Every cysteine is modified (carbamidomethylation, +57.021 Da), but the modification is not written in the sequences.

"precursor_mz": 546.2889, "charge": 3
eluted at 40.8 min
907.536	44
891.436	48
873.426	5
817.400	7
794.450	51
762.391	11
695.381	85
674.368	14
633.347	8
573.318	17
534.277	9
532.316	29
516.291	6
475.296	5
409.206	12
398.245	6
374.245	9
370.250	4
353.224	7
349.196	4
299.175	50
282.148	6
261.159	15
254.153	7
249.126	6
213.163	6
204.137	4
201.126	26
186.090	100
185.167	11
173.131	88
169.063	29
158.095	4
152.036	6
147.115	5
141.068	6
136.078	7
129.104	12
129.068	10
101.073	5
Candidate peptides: {"DKLEYSNLTGNNLR": 0.60, "other": 0.40}
Peak assignments:
136.078 → immonium Y
158.095 → y1-17
516.291 → y4
573.318 → y5
674.368 → y6

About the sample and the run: Sample details: material: bacterial cells; medium: meat simulation medium; time: exponential growth phase. Proteolysis was carried out with trypsin. Instrument: Q Exactive HF-X, HCD.